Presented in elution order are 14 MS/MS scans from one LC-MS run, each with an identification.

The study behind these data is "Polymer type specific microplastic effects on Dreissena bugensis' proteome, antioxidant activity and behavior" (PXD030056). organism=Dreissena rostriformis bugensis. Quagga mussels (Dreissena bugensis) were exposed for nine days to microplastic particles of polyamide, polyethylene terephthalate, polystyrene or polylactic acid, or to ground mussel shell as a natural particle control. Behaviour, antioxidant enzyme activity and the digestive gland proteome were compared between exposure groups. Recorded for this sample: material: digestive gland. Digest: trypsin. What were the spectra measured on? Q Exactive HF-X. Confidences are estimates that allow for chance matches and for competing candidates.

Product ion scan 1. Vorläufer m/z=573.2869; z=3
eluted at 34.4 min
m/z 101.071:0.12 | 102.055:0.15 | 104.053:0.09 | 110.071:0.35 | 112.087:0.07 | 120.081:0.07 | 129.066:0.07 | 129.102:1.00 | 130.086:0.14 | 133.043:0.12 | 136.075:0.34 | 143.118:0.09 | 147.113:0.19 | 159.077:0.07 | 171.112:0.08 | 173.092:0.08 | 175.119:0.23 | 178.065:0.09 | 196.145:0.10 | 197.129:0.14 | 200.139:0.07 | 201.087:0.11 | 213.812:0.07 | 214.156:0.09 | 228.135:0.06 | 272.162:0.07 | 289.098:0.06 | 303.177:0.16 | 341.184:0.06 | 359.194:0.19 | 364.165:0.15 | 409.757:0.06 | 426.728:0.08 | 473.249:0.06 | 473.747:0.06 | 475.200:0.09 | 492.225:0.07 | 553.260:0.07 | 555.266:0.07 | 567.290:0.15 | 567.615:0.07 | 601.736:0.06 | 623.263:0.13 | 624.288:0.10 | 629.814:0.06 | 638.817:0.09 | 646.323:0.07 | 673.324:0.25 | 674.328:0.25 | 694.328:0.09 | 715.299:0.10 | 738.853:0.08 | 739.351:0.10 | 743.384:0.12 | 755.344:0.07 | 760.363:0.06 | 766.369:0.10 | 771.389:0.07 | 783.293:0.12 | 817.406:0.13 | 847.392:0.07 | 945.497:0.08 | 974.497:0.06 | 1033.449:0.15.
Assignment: QLAEEAMKDQSKPDK (confidence 90%)
Monoisotopic mass: 1716.8352 Da | Share of listed intensity explained: 41%
Ions assigned: [(101.07, "a1"), (102.06, "imm(E)"), (104.05, "imm(M)"), (129.10, "y1-H2O"), (130.09, "y1-NH3"), (147.11, "y1"), (214.16, "a2"), (341.18, "y3-H2O"), (359.19, "y3"), (473.25, "y8^2"), (473.75, "y8^2 M+1"), (553.26, "b5-H2O"), (567.29, "precursor-H2O^3"), (567.62, "precursor-NH3^3"), (624.29, "b6-H2O"), (629.81, "y11-H2O^2"), (638.82, "y11^2"), (694.33, "y12-H2O^2"), (738.85, "y13^2"), (739.35, "y13^2 M+1"), (755.34, "b7-H2O"), (817.41, "y7"), (945.50, "y8")]

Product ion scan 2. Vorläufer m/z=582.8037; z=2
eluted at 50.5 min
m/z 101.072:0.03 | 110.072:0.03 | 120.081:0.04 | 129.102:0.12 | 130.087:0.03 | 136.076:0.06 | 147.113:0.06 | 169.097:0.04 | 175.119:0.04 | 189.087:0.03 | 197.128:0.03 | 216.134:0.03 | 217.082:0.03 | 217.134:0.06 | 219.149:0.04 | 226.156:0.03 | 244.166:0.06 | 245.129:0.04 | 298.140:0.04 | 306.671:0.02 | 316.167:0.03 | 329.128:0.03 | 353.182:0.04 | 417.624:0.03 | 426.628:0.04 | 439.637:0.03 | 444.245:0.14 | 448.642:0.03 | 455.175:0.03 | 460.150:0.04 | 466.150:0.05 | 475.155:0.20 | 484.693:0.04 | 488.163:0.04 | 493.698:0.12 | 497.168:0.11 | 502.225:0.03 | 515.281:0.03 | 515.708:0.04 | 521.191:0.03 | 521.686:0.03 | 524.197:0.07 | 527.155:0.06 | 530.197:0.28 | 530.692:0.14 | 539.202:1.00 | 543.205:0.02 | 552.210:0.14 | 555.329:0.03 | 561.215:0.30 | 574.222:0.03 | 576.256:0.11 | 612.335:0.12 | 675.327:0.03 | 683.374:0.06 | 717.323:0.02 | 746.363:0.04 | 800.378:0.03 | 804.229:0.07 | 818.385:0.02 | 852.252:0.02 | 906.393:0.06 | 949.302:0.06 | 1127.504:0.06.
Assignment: (-17.03)-QLQEQGHTLK (confidence 90%)
Monoisotopic mass: 1163.5935 Da | Share of listed intensity explained: 9%
Ions assigned: [(101.07, "imm(Q)"), (110.07, "imm(H)"), (129.10, "y1-H2O"), (130.09, "y1-NH3"), (147.11, "y1"), (197.13, "a2"), (353.18, "b3"), (555.33, "y5"), (683.37, "y6")]

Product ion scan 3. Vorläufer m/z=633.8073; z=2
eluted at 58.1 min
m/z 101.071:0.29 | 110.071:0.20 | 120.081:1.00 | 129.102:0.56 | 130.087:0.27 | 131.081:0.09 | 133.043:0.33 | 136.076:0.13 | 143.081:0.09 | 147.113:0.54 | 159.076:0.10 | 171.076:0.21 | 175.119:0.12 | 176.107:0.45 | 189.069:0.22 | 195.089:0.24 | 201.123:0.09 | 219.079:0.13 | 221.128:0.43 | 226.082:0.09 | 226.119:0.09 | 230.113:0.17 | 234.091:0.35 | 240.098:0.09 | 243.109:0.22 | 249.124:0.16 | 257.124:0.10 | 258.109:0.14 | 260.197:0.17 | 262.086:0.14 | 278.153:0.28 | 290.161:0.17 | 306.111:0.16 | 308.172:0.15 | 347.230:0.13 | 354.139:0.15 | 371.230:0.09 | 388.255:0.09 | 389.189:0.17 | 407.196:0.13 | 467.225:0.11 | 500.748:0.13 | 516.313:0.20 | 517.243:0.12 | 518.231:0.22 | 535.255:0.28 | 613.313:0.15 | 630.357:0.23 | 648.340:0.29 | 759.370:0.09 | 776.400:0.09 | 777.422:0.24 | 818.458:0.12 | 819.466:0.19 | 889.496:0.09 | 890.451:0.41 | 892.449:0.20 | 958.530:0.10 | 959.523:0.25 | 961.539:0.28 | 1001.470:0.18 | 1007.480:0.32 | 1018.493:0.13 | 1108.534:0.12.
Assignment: FTQNQIQEMK (confidence 99%)
Monoisotopic mass: 1265.6074 Da | Share of listed intensity explained: 41%
Ions assigned: [(101.07, "imm(Q)"), (120.08, "imm(F)"), (129.10, "y1-H2O"), (130.09, "y1-NH3"), (147.11, "y1"), (221.13, "a2"), (249.12, "b2"), (278.15, "y2"), (389.19, "y3-H2O"), (407.20, "y3"), (500.75, "y8-H2O^2"), (517.24, "y4-H2O"), (518.23, "y4-NH3"), (535.26, "y4"), (648.34, "y5"), (759.37, "y6-NH3"), (776.40, "y6"), (1001.47, "y8-NH3"), (1018.49, "y8")]
Probably co-isolated: C(+57.02)TDDFNGAQLK/2 at m/z 634.78, with y2 260.20, b2 262.09, y3 388.26, y5 516.31, y6 630.36, y7 777.42, y8 892.45, y9 1007.48, y10 1108.53

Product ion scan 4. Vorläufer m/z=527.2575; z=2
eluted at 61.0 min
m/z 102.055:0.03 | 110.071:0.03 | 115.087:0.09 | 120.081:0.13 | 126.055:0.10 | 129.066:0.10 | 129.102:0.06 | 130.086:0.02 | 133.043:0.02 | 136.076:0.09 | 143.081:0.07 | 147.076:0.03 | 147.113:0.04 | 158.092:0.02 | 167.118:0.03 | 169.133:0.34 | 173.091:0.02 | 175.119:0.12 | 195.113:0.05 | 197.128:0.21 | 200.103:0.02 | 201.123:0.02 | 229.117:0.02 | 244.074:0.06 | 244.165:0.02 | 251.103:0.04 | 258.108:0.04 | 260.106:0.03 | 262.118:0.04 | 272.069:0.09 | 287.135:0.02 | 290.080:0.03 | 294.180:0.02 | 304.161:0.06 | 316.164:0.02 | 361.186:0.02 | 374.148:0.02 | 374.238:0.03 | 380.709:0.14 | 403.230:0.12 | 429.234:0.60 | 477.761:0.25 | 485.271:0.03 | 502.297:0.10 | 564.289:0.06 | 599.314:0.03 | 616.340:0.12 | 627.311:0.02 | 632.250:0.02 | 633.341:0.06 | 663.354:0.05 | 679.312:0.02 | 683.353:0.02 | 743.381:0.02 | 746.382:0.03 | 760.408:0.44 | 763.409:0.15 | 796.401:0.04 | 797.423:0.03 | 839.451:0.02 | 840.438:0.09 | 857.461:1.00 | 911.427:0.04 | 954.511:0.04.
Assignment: AADYMQNLK (confidence 90%)
Monoisotopic mass: 1052.4961 Da | Share of listed intensity explained: 12%
Ions assigned: [(115.09, "a2"), (129.10, "y1-H2O"), (130.09, "y1-NH3"), (136.08, "imm(Y)"), (143.08, "b2"), (147.11, "y1"), (258.11, "b3"), (374.24, "y3"), (485.27, "y4-NH3"), (502.30, "y4"), (633.34, "y5"), (796.40, "y6"), (911.43, "y7")]
Probably co-isolated: VPPPVNQFR/2 at m/z 527.29, with y1 175.12, b2 197.13, b3 294.18, y4 564.29, y5 663.35, y6 760.41, y7 857.46, y8 954.51

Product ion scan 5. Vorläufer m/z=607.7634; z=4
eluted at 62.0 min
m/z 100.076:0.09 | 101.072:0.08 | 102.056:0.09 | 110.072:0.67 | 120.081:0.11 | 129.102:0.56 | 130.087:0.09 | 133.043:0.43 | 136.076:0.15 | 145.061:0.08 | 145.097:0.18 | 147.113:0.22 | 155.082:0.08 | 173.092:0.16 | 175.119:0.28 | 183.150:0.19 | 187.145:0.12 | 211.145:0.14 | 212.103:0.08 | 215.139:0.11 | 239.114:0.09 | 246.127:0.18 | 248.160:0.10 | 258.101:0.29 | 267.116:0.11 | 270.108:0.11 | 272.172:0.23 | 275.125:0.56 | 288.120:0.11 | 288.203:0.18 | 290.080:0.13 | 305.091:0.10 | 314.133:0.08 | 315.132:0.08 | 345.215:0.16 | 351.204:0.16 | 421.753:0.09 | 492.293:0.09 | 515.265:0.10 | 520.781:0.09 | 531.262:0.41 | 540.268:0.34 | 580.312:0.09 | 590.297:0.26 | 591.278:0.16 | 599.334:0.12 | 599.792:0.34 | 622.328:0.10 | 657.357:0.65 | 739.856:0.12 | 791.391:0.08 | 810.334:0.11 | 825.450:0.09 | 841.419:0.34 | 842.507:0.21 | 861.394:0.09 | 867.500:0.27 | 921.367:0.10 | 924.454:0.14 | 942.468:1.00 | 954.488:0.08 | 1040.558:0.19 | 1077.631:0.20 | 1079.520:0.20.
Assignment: SGC(+57.02)EC(+57.02)LNEADDHPLAHC(+57.02)LTTK (confidence 90%)
Monoisotopic mass: 2427.0253 Da | Share of listed intensity explained: 24%
Ions assigned: [(102.06, "imm(E)"), (110.07, "imm(H)"), (129.10, "y1-H2O"), (130.09, "y1-NH3"), (133.04, "imm(C(cam))"), (145.06, "b2"), (147.11, "y1"), (248.16, "y2"), (305.09, "b3"), (520.78, "y9^2"), (580.31, "y10-H2O^2"), (622.33, "y5"), (739.86, "y13^2"), (861.39, "y15^2"), (1040.56, "y9")]

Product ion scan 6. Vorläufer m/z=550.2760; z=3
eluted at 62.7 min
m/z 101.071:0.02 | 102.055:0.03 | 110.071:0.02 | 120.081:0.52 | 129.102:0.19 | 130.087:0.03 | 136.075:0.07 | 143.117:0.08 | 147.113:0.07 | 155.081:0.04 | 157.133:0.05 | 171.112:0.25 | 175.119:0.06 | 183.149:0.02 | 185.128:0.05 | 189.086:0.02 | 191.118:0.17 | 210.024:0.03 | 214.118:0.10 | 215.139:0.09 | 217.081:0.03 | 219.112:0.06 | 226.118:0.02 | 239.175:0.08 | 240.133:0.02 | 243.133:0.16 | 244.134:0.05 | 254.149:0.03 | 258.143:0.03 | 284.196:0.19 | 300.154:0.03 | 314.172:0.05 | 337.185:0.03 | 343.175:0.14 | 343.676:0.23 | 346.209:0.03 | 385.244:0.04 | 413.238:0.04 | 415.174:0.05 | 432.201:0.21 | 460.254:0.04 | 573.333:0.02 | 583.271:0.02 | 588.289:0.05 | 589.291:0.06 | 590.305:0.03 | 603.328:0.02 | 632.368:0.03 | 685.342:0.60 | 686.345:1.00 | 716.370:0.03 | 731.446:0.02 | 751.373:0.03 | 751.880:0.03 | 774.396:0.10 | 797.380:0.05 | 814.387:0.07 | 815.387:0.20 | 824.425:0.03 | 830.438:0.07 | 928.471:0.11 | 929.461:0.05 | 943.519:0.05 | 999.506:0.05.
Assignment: FAEDDKIEQLNAQK (confidence 99%)
Monoisotopic mass: 1647.8104 Da | Share of listed intensity explained: 22%
Ions assigned: [(101.07, "imm(Q)"), (102.06, "imm(E)"), (120.08, "imm(F)"), (129.10, "y1-H2O"), (130.09, "y1-NH3"), (147.11, "y1"), (191.12, "a2"), (219.11, "b2"), (258.14, "y2-NH3"), (346.21, "y3"), (460.25, "y4"), (573.33, "y5"), (751.37, "y13^2"), (751.88, "y13^2 M+1"), (830.44, "y7"), (943.52, "y8")]
Probably co-isolated: VAIEPGVPC(+57.02)R/2 at m/z 549.29, with b2 171.11, y1 175.12, b3 284.20, b4 413.24, y3 432.20, y5 588.29, y6 685.34, y7 814.39

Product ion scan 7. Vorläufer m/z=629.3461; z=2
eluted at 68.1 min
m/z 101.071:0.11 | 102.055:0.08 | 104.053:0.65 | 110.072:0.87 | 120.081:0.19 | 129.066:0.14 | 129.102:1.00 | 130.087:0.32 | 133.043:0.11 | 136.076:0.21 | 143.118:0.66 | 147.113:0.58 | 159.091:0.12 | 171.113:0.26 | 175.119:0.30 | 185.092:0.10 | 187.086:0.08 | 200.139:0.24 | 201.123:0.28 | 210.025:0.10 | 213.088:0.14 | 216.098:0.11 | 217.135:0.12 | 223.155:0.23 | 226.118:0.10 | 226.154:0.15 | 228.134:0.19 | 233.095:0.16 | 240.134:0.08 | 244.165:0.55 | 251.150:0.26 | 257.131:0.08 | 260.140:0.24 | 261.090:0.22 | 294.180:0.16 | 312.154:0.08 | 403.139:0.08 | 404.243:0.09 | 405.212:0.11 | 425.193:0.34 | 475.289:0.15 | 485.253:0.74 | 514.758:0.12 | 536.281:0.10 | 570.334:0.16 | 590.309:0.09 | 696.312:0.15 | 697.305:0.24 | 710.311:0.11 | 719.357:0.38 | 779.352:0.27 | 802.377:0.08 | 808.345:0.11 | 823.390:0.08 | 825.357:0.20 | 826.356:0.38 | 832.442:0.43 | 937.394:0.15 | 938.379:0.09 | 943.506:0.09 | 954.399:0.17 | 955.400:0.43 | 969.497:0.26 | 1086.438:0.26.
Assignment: KWEATADVLPK (confidence 90%)
Monoisotopic mass: 1256.6765 Da | Share of listed intensity explained: 20%
Ions assigned: [(102.06, "imm(E)"), (129.10, "y1-H2O"), (130.09, "y1-NH3"), (147.11, "y1"), (159.09, "imm(W)"), (226.15, "y2-H2O"), (244.17, "y2"), (802.38, "b7"), (943.51, "y9")]

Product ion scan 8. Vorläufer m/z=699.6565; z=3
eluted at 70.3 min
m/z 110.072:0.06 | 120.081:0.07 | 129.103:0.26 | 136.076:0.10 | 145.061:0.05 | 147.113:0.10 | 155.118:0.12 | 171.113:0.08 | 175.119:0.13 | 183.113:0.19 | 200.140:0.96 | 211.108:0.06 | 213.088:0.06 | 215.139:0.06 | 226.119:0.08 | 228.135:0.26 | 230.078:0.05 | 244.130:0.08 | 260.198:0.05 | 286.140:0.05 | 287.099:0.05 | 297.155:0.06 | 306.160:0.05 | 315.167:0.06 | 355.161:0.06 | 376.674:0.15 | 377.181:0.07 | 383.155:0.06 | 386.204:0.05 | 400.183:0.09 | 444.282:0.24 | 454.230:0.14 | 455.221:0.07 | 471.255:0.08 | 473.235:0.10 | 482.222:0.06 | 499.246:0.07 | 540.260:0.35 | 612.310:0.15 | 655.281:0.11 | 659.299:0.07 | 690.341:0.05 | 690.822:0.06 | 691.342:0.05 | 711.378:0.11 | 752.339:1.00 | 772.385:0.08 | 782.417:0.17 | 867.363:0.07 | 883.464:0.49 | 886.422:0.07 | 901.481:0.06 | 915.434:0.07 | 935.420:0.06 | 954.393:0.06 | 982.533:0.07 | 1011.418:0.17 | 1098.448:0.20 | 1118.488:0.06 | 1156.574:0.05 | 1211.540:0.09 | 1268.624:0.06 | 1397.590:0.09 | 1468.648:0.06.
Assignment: NLSADKAGELSGSDPDYAMR (confidence 99%)
Monoisotopic mass: 2095.9480 Da | Share of listed intensity explained: 53%
Ions assigned: [(136.08, "imm(Y)"), (145.06, "int SG"), (175.12, "y1"), (200.14, "a2"), (211.11, "b2-NH3"), (213.09, "int DP"), (228.14, "b2"), (244.13, "int DK"), (297.16, "b3-H2O"), (306.16, "y2"), (315.17, "b3"), (376.67, "y6^2"), (386.20, "b4"), (540.26, "y4"), (655.28, "y5"), (752.34, "y6"), (867.36, "y7"), (886.42, "b9"), (935.42, "y18^2"), (954.39, "y8"), (1011.42, "y9"), (1098.45, "y10"), (1211.54, "y11"), (1397.59, "y13"), (1468.65, "y14")]

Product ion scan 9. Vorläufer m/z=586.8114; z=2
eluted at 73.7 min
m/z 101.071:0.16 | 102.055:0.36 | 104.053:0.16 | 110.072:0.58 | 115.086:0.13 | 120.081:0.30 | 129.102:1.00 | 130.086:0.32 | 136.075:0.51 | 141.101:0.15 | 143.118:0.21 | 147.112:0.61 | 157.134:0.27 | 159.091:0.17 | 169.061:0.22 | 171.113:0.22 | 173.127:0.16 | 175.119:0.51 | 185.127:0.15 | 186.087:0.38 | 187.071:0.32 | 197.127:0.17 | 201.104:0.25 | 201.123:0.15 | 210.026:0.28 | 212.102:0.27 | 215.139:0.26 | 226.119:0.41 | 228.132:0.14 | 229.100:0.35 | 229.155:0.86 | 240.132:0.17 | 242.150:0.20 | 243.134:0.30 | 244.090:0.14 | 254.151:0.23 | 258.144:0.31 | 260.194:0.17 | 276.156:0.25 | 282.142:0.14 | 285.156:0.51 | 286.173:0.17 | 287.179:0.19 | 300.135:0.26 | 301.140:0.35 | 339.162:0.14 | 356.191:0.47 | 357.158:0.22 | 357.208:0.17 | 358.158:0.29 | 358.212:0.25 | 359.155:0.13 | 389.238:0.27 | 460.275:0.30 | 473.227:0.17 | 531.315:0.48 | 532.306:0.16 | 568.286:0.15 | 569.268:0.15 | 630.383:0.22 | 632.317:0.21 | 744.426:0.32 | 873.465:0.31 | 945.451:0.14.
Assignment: EGLENVAAIEK (confidence 99%)
Monoisotopic mass: 1171.6085 Da | Share of listed intensity explained: 37%
Ions assigned: [(102.06, "a1"), (129.10, "y1-H2O"), (130.09, "y1-NH3"), (147.11, "y1"), (169.06, "b2-H2O"), (187.07, "b2"), (242.15, "int VAA"), (258.14, "y2-H2O"), (276.16, "y2"), (282.14, "b3-H2O"), (285.16, "int NVA"), (356.19, "int NVAA"), (389.24, "y3"), (460.28, "y4"), (531.32, "y5"), (630.38, "y6"), (744.43, "y7"), (873.47, "y8")]

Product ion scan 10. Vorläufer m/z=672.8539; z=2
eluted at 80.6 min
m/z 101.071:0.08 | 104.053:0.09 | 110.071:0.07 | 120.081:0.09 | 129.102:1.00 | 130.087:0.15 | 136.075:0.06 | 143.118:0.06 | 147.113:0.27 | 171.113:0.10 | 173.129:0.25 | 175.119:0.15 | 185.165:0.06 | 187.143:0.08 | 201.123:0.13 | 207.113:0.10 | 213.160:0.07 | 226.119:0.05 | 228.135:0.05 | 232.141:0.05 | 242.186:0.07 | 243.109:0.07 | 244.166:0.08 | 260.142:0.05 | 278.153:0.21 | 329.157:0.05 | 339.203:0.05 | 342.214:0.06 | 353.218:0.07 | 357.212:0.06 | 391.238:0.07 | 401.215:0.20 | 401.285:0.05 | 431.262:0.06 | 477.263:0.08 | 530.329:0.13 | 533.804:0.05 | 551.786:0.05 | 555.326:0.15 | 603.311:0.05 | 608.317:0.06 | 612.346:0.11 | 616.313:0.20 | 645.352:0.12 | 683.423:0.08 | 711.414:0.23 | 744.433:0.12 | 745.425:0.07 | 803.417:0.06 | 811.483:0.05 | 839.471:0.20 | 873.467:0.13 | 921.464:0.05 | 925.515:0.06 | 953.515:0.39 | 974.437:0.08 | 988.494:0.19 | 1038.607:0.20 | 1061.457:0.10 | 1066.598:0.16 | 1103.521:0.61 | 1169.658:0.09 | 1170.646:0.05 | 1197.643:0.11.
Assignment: LKDDEVDELLR (confidence 99%)
Monoisotopic mass: 1343.6933 Da | Share of listed intensity explained: 22%
Ions assigned: [(175.12, "y1"), (242.19, "b2"), (339.20, "b3-H2O"), (357.21, "b3"), (401.29, "y3"), (530.33, "y4"), (616.31, "y10^2"), (645.35, "y5"), (873.47, "y7"), (988.49, "y8"), (1103.52, "y9")]
Probably co-isolated: GRDLIGVQNLMK/2 at m/z 672.38, with y1 147.11, y2 278.15, b3 329.16, y3 391.24, b5 555.33, b6 612.35, b7 711.41, b8 839.47, b9 953.52, b10 1066.60, b11 1197.64

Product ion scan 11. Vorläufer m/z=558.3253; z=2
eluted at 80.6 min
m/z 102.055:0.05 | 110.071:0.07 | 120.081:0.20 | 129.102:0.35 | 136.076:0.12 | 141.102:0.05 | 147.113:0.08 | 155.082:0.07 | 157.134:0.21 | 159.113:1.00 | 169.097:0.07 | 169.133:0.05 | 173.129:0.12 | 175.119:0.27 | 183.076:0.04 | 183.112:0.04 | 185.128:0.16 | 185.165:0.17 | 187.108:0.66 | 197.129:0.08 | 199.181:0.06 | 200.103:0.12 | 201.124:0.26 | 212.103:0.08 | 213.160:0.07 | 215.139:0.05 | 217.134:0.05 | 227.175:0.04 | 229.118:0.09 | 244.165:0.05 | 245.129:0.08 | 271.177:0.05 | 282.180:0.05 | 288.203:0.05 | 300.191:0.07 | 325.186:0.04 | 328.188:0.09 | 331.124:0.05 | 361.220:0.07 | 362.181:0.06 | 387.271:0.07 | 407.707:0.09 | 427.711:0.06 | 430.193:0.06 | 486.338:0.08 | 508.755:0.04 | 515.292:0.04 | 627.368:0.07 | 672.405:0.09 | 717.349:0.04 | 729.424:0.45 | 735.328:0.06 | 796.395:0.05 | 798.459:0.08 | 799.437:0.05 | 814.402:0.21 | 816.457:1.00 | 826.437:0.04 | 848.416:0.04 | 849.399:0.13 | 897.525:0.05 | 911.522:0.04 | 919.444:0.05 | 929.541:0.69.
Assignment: SVLSGDAVVIR (confidence 99%)
Monoisotopic mass: 1114.6346 Da | Share of listed intensity explained: 62%
Ions assigned: [(159.11, "a2"), (169.10, "b2-H2O"), (173.13, "int LS-CO"), (175.12, "y1"), (183.11, "int LS-H2O"), (185.17, "int VL-CO"), (187.11, "b2"), (201.12, "int LS"), (213.16, "int VL"), (271.18, "y2-NH3"), (282.18, "b3-H2O"), (288.20, "y2"), (300.19, "b3"), (328.19, "y6-NH3^2"), (331.12, "int SGDA"), (387.27, "y3"), (486.34, "y4"), (672.41, "y6"), (729.42, "y7"), (799.44, "y8-NH3"), (816.46, "y8"), (911.52, "y9-H2O"), (929.54, "y9")]

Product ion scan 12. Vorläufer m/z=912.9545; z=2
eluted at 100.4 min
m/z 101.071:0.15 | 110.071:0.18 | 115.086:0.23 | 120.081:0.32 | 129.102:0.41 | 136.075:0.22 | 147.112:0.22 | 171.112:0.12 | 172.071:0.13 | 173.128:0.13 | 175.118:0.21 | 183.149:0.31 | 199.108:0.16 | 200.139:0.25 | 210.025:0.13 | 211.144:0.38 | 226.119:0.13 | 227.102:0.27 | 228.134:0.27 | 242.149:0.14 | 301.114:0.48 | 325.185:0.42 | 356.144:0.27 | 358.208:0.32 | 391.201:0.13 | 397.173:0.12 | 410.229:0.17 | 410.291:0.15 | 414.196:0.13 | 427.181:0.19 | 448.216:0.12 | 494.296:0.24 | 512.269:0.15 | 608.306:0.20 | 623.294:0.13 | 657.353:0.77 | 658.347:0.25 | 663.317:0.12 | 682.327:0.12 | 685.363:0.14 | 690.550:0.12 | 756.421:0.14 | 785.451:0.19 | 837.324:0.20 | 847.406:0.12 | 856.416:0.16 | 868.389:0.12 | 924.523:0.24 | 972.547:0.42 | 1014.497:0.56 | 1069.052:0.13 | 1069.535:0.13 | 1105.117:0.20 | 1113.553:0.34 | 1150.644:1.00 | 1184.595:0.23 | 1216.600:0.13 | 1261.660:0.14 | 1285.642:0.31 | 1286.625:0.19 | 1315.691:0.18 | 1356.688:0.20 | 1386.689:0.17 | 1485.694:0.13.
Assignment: LPEEATAVTGTFSC(+57.02)TLK (confidence 99%)
Monoisotopic mass: 1823.8975 Da | Share of listed intensity explained: 31%
Ions assigned: [(120.08, "imm(F)"), (129.10, "y1-H2O"), (147.11, "y1"), (183.15, "a2"), (211.14, "b2"), (356.14, "int PEE"), (427.18, "int PEEA"), (448.22, "y8-H2O^2"), (608.31, "y5"), (847.41, "y16-H2O^2"), (856.42, "y7"), (1014.50, "y9"), (1113.55, "y10"), (1184.60, "y11"), (1285.64, "y12"), (1286.63, "b13-H2O"), (1356.69, "y13")]

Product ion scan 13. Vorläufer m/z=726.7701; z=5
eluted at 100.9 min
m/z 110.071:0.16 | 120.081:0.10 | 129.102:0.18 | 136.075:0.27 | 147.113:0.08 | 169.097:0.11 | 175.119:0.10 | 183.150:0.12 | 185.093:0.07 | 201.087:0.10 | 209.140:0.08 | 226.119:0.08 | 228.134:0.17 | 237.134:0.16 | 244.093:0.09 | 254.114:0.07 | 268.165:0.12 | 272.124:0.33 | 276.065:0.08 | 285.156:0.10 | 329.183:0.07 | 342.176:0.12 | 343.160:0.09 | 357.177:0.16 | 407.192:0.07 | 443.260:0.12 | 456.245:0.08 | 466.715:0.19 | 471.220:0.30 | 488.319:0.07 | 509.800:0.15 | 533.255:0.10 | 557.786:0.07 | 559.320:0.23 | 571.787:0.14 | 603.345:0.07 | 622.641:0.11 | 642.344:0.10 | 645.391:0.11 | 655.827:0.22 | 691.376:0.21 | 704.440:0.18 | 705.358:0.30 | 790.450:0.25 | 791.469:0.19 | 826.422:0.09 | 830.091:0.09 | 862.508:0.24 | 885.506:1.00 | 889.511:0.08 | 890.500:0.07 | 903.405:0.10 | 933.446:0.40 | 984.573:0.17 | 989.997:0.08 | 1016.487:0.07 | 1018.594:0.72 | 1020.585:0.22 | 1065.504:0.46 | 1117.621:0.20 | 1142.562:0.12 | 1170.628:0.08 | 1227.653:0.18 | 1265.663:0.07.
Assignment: HVIDNHTDPIPAVLEIPSKEC(+57.02)PYDASKDSILR (confidence 90%)
Monoisotopic mass: 3628.8195 Da | Share of listed intensity explained: 27%
Ions assigned: [(110.07, "imm(H)"), (136.08, "imm(Y)"), (175.12, "y1"), (209.14, "a2"), (237.13, "b2"), (268.17, "int PAV"), (343.16, "int IDN"), (466.72, "b8^2"), (488.32, "y4"), (571.79, "b10^2"), (603.35, "y5"), (622.64, "y16^3"), (655.83, "b12^2"), (705.36, "b13^2"), (826.42, "b15^2"), (830.09, "y22^3"), (889.51, "y8"), (933.45, "y16^2"), (990.00, "y17^2"), (1142.56, "b10")]

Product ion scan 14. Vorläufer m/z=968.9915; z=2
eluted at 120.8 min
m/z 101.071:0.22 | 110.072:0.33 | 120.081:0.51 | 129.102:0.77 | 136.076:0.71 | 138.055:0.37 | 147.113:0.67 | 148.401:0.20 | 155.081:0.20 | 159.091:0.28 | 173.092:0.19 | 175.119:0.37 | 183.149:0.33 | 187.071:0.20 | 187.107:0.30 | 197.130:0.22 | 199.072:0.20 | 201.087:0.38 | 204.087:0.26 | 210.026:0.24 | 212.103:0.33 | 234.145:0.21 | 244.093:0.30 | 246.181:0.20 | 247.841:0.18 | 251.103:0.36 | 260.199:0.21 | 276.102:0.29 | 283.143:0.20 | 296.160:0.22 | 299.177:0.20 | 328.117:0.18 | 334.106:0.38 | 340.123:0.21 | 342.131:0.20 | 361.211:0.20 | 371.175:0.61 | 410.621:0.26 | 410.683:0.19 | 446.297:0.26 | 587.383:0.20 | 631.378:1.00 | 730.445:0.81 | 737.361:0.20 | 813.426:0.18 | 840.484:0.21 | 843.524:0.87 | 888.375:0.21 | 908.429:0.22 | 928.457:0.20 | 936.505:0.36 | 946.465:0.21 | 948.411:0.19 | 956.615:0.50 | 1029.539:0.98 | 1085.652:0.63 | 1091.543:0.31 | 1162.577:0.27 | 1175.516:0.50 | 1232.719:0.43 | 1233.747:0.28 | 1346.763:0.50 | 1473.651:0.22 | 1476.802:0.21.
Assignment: GEM(+15.99)QENFEIIVGQSVLK (confidence 99%)
Monoisotopic mass: 1935.9612 Da | Share of listed intensity explained: 37%
Ions assigned: [(101.07, "imm(Q)"), (120.08, "imm(F)"), (129.10, "y1-H2O"), (147.11, "y1"), (187.07, "b2"), (260.20, "y2"), (334.11, "b3"), (446.30, "y4"), (631.38, "y6"), (730.45, "y7"), (843.52, "y8"), (956.62, "y9"), (1085.65, "y10"), (1232.72, "y11"), (1346.76, "y12"), (1473.65, "b13-H2O")]